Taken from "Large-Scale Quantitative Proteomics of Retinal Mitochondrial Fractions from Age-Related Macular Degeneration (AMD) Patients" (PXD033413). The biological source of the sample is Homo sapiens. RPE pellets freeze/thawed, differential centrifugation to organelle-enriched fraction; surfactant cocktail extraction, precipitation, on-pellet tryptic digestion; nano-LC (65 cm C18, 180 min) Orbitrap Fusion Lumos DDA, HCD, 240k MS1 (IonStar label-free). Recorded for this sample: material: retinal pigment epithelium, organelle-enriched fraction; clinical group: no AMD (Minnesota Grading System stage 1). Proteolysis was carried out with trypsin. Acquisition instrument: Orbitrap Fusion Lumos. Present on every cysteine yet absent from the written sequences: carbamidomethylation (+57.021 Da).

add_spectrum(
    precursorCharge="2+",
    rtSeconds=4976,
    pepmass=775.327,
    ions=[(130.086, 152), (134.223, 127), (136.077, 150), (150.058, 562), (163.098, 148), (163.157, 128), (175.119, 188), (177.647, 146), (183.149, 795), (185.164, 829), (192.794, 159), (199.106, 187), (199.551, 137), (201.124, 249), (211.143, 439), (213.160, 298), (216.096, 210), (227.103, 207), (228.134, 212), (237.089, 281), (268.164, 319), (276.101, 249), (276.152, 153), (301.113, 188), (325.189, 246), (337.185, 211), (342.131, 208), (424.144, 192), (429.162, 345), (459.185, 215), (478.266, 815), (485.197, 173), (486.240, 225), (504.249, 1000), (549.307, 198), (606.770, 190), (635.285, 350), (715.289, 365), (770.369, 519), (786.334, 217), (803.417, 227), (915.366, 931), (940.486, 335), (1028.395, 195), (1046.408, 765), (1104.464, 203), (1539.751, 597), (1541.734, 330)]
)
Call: SPEDSQAAEMPIGSM, almost certain, 99%
Modified residues: none
Calculated mass: 1548.6436 Da
Matched intensity: 40%
Bonds covered: 7 of 14
Residues whose order the peaks leave open: S1-D4, S5-A7, P11-G13
Matched peaks: y5 (504.249) | b9 (915.366) | b10 (1046.408) | y1 (150.058) | b7 (715.289) | y6 (635.285) | b4 (429.162) | int PIG (268.164) | y2 (237.089) | y3-H2O (276.101) | y5-H2O (486.240) | b8 (786.334) | int PED (342.131) | y11-NH3 (1104.464) | b10-H2O (1028.395)